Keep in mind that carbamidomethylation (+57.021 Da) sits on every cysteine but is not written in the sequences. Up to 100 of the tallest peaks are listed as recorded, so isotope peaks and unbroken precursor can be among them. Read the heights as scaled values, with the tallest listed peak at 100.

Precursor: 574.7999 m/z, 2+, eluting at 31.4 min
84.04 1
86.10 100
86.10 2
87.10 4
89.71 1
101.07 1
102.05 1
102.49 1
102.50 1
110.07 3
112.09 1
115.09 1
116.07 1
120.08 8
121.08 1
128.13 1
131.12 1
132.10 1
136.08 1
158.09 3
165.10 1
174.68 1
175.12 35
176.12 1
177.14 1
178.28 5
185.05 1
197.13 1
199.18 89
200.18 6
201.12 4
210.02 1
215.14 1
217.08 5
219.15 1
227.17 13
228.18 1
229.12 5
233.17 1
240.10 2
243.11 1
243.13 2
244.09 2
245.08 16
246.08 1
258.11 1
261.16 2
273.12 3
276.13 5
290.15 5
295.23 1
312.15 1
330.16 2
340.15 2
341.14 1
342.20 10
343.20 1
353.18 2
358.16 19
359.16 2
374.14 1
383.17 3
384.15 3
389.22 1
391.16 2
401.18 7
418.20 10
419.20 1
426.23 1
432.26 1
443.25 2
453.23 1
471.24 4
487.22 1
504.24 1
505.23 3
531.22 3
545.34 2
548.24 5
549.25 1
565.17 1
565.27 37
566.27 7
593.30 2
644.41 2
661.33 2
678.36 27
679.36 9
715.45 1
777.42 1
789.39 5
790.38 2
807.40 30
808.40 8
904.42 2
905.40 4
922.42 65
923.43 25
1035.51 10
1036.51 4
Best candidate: IIDELFQDR (99%)
Modified residues: none
Molecular formula: C51H81N13O17
Monoisotopic mass: 1147.5873 Da
Matched intensity: 91%
Backbone bonds with an ion: 8 of 8
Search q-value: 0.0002
Taxon: Homo sapiens
Observed mass: 1147.585 Da
Order not fixed by the main ion series: none
Ions assigned:
m/z 84.04: imm(E-H2O)
m/z 86.10: imm(L/I)
m/z 87.10: imm(L/I) M+1
m/z 101.07: imm(Q)
m/z 102.05: imm(E)
m/z 112.09: imm(R-NH3)
m/z 120.08: imm(F)
m/z 121.08: imm(F) M+1
m/z 158.09: y1-NH3
m/z 175.12: y1
m/z 176.12: y1 M+1
m/z 199.18: a2
m/z 200.18: a2 M+1
m/z 201.12: internal-ID-CO
m/z 215.14: internal-EL-CO
m/z 217.08: internal-DE-CO
m/z 227.17: b2
m/z 228.18: b2 M+1
m/z 229.12: internal-ID
m/z 233.17: internal-LF-CO
m/z 243.13: internal-EL
m/z 244.09: internal-QD
m/z 245.08: internal-DE
m/z 246.08: internal-DE M+1
m/z 261.16: internal-LF
m/z 273.12: y2-NH3
m/z 276.13: internal-FQ
m/z 290.15: y2
m/z 340.15: internal-IDE-H2O
m/z 342.20: b3
m/z 343.20: b3 M+1
m/z 358.16: internal-IDE
m/z 359.16: internal-IDE M+1
m/z 389.22: internal-LFQ
m/z 391.16: internal-FQD
m/z 401.18: y3-NH3
m/z 418.20: y3
m/z 419.20: y3 M+1
m/z 443.25: a4
m/z 453.23: b4-H2O
m/z 471.24: b4
m/z 504.24: internal-LFQD
m/z 505.23: internal-DELF
m/z 548.24: y4-NH3
m/z 549.25: y4-NH3 M+1
m/z 565.27: y4
m/z 566.27: y4 M+1
m/z 661.33: y5-NH3
m/z 678.36: y5
m/z 679.36: y5 M+1
m/z 789.39: y6-H2O
m/z 790.38: y6-NH3
m/z 807.40: y6
m/z 808.40: y6 M+1
m/z 904.42: y7-H2O
m/z 905.40: y7-NH3
m/z 922.42: y7
m/z 923.43: y7 M+1
m/z 1035.51: y8
m/z 1036.51: y8 M+1

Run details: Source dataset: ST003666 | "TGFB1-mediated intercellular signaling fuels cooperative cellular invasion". Sample source (organism): Homo sapiens. Sample details: material: conditioned medium; strain: follower subpopulation. Digest: trypsin. The instrument in this experiment was Thermo Orbitrap Fusion Lumos Tribrid; ions were fragmented by HCD.